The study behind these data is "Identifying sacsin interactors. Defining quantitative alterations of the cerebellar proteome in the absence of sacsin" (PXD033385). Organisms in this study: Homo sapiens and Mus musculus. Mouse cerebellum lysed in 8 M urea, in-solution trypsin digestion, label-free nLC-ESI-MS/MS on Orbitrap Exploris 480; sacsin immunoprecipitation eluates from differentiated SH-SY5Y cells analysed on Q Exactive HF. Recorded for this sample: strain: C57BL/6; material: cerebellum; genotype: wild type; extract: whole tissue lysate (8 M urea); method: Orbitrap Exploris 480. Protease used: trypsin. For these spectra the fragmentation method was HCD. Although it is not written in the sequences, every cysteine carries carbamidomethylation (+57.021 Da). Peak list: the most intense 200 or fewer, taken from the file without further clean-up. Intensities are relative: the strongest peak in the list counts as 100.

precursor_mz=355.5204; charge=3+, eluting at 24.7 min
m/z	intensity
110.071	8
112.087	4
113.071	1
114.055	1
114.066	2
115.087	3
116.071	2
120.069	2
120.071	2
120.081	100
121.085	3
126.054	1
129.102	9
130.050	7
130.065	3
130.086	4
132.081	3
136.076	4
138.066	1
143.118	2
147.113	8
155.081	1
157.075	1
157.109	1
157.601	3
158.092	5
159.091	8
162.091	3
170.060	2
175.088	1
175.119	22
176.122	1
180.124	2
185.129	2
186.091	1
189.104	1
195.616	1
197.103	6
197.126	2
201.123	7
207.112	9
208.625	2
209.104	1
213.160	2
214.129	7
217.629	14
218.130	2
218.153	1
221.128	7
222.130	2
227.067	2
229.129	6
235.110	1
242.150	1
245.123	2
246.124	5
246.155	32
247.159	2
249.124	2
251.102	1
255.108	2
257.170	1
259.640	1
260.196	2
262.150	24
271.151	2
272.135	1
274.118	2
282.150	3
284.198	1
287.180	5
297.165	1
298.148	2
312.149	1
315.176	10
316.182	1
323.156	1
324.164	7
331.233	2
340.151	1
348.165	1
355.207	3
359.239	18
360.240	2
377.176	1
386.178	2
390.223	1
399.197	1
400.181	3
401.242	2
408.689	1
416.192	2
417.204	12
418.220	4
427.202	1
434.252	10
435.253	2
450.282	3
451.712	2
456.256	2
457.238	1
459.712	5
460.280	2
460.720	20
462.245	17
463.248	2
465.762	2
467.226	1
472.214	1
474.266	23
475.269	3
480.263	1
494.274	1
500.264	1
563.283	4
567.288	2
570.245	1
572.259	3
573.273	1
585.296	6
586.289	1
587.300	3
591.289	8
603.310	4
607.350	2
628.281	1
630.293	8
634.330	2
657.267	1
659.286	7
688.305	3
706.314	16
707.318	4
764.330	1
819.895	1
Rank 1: GRTFEDIAR 99%
Modified residues: none
Elemental formula: C45H73N15O15
Theoretical neutral mass: 1063.5411 Da
Share of listed intensity explained: 54%
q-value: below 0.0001
Neutral mass: 1063.539 Da
Identified fragments: y1 = 175.119 | y2 = 246.155 | y3 = 359.239 | y3++ = 180.124 | y4 = 474.266 | y5 = 603.310 | b2 = 214.129 | b3 = 315.176 | b3++ = 158.092 | b4 = 462.245 | b5 = 591.289 | b6 = 706.314 | y1-H2O = 157.109 | y2-NH3 = 229.129 | y4-H2O = 456.256 | y4-NH3 = 457.238 | y5-H2O = 585.296 | b2-NH3 = 197.103 | b3-H2O = 297.165 | b3-NH3 = 298.148 | b5-H2O = 573.273 | b6-H2O = 688.305 | a3 = 287.180 | a4 = 434.252 | internal IA = 185.129 | internal TF-CO = 221.128 | internal TF = 249.124 | immonium R-NH3 = 112.087 | immonium F = 120.081 | immonium F 13C = 121.085 | y1 13C = 176.122 | internal TF-CO 13C = 222.130 | y2 13C = 247.159 | b3 13C = 316.182 | y3 13C = 360.240 | a4 13C = 435.253 | b4 13C = 463.248 | y4 13C = 475.269 | b6 13C = 707.318